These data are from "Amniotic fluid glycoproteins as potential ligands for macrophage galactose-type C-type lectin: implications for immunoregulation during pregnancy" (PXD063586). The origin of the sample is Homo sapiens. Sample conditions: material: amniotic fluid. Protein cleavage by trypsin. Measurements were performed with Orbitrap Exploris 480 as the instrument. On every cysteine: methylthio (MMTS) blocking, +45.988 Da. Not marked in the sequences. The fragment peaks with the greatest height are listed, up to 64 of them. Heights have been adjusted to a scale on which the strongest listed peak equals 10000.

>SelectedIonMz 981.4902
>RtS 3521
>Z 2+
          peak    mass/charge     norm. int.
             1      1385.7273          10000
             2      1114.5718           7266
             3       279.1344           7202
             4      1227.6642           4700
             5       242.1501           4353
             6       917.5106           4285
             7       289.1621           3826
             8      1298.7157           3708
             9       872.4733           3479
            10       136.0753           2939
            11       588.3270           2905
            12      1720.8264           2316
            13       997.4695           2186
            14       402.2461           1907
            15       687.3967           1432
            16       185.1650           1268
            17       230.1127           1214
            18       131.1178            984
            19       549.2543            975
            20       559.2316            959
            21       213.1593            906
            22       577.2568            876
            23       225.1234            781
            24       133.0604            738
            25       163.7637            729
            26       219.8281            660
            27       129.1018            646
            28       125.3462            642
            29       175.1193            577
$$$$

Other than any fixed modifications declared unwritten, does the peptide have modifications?
No, nothing to report.

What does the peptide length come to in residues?
The peptide has 18 residues.

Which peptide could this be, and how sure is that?
IQCSVSALNQGQVWIGGR (confidence 99%)

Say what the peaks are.
175.1193 (y(1)); 289.1621 (y(3)); 402.2461 (y(4)); 588.3270 (y(5)); 687.3967 (y(6)); 872.4733 (y(8)); 1114.5718 (y(10)); 1227.6642 (y(11)); 1385.7273 (y(13)); 1720.8264 (y(16)); 242.1501 (b(2)); 225.1234 (b(2)-NH3); 559.2316 (b(5)-H2O)

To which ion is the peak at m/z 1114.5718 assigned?
m/z 1114.5718 is labelled y(10), which refers to the last 10 residues (NQGQVWIGGR), charge 1+.

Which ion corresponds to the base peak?
Peak at m/z 1385.7273, assigned y(13): the last 13 residues (SALNQGQVWIGGR), charge 1+.

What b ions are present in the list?
b2.

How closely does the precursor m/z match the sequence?
Using the theoretical m/z of 981.4878, one obtains an error of +2.4 ppm.